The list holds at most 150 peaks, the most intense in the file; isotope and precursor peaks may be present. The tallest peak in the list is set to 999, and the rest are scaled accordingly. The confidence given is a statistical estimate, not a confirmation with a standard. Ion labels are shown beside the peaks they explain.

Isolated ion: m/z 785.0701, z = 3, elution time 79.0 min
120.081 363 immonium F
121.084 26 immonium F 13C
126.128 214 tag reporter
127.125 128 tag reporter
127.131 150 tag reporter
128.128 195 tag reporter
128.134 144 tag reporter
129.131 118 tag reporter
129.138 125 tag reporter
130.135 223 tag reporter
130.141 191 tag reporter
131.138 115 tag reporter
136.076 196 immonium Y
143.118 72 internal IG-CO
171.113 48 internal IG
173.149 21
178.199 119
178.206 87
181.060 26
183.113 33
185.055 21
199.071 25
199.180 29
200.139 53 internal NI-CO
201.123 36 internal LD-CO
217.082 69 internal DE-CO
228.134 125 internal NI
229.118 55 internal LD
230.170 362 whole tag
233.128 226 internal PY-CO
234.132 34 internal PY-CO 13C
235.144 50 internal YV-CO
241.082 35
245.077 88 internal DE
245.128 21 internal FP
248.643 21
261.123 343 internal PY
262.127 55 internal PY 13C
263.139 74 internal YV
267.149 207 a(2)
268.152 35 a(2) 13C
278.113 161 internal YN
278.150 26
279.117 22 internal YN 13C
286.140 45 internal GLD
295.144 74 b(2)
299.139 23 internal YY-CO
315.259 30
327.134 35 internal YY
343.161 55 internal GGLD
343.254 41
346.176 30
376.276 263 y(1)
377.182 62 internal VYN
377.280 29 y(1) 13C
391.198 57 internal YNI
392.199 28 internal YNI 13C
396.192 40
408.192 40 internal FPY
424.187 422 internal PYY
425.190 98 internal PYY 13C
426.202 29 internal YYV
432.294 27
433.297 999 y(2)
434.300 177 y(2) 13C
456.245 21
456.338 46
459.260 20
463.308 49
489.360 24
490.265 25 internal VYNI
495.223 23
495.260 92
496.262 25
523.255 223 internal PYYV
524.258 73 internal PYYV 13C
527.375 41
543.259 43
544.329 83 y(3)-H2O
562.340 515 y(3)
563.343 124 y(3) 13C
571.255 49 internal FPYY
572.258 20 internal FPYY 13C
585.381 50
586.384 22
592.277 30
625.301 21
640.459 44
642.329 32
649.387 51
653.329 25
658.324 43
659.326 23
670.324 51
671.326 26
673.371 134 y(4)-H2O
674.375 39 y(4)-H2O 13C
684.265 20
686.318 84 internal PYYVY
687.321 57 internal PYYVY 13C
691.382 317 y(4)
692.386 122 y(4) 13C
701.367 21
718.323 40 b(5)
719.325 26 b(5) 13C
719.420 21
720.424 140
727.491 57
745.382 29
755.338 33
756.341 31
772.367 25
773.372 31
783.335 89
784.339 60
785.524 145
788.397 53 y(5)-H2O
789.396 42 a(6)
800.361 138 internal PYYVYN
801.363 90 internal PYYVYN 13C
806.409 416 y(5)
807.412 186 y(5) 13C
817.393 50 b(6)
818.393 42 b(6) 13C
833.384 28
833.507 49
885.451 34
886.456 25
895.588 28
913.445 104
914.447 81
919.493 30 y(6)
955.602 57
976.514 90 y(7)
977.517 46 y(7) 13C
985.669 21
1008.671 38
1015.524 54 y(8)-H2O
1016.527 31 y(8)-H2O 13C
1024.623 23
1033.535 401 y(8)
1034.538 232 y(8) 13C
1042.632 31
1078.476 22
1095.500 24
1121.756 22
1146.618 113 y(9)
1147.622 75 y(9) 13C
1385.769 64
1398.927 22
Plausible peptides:
1) FFPYYVYNIIGGLDEEGK(tmt) (secure)
Mods: a TMT 6/10/11-plex tag on K18
Molecular formula: C111[13C]4H162N21[15N]O31
Calculated mass: 2352.1881 Da
Precursor mass error: +0.2 ppm
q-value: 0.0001
Source protein: Proteasome subunit beta type-1 (Psmb1, O09061)
Taxon: Mus musculus
Observed mass: 2352.188 Da

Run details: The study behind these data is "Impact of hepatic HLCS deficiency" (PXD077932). Sampled organism(s): Mus musculus. Experimental condition: run type: fraction series; material: liver; genotype: Hlcs floxed; time: 24 h fasted; tmt mix: eGFP-injected control and iCre-injected Hlcs liver knockout; fraction: 11. Enzyme used for proteolysis: trypsin. The spectra come from Orbitrap Fusion Lumos, and fragmentation was by HCD.